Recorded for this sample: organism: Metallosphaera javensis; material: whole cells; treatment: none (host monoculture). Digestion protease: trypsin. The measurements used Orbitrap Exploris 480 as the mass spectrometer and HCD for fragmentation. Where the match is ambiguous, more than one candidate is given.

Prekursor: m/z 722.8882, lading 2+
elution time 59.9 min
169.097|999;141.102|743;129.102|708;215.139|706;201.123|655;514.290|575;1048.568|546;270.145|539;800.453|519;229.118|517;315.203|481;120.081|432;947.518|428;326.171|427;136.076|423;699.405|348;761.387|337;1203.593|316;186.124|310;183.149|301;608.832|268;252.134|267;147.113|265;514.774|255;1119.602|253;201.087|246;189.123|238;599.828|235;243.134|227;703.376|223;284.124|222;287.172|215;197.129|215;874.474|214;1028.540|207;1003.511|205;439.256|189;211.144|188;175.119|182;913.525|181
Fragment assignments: 189.123: y2, 514.290: y5, 699.405: y7, 800.453: y8, 947.518: y9, 1048.568: y10, 1119.602: y11, 608.832: y12++, 229.118: b2, 326.171: b3, 1028.540: b10, 514.774: b10++, 599.828: y12-H2O++, 201.123: a2, 252.134: int PAT-H2O, 270.145: int PAT, 284.124: int DPA, 287.172: int TGK, 439.256: int PIDL, 120.081: imm(F)
Rank 1: IDPATFTGKPIDLG (confidence 99%)
Modifications: none
Precursor mass error: +0.6 ppm
Explained intensity: 50%
Bonds covered: 9 of 13